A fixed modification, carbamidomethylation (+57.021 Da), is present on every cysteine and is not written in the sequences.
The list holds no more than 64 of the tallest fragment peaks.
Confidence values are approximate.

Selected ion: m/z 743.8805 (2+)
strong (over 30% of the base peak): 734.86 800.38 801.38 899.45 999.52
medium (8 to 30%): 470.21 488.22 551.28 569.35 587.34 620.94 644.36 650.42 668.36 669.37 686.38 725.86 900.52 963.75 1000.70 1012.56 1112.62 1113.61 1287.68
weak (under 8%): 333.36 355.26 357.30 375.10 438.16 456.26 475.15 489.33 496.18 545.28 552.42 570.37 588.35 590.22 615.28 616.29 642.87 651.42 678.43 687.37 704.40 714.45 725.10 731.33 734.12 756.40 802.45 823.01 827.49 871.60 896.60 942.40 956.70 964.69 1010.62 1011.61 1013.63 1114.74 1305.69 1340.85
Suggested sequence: MDKIGADFLYSVK
Estimated probability: 90%
Chemical formula: C68H107N15O20S
Error: -4.9 ppm
Intensity explained: 32%
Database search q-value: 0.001
Source protein: Elongation factor G (fusA, A0A7V9ZAA2)
Species: Thermaerobacillus caldiproteolyticus
Observed mass: 1485.746 Da
Matched peaks: 333.36 = y3, 375.10 = b3, 470.21 = b4-H2O, 488.22 = b4, 489.33 = b4+i, 545.28 = b5, 620.94 = y11^2, 678.43 = y12^2, 714.45 = b7-NH3, 731.33 = b7, 734.86 = precursor-H2O^2, 756.40 = y6, 871.60 = y7, 942.40 = y8, 999.52 = y9, 1000.70 = y9+i, 1112.62 = y10, 1113.61 = y10+i, 1340.85 = b12

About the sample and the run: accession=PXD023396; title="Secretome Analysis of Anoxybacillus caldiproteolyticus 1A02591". The sample analysed here came from Thermaerobacillus caldiproteolyticus. Sample conditions: strain: 1A02591; material: culture supernatant (secretome); medium: casein medium (0.3% casein, 0.2% yeast extract, artificial seawater, pH 7.5); time: 12 h growth at 55°C; extract: TCA/acetone precipitated proteins, trypsin digest; genome: JAEILW000000000. The protease here was trypsin. Note that the data were acquired on LTQ Orbitrap Elite with CID fragmentation. Fragment masses are of low resolution, good to about 0.5 m/z.